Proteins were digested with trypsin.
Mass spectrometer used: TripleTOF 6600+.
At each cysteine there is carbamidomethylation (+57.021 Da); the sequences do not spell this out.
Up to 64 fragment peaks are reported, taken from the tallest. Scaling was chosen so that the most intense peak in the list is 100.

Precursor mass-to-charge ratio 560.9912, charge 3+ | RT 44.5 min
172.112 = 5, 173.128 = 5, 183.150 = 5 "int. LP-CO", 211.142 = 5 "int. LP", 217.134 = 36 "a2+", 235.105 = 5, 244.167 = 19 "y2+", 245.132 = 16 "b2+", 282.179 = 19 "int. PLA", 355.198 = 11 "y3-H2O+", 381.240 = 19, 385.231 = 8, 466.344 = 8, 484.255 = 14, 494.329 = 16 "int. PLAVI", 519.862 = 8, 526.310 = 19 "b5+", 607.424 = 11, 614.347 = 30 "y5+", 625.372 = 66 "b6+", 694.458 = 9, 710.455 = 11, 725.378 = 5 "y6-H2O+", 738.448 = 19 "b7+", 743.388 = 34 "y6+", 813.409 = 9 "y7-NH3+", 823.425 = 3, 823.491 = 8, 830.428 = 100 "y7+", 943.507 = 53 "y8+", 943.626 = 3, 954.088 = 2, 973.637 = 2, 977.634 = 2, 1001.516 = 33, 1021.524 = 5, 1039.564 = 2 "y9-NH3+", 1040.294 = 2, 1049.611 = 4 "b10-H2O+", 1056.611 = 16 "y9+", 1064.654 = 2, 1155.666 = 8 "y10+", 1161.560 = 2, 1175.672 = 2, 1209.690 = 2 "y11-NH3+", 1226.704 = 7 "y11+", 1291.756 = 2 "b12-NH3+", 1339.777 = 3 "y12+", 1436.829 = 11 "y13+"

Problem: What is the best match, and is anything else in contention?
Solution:
- MLPLAVILSELQEPK | confident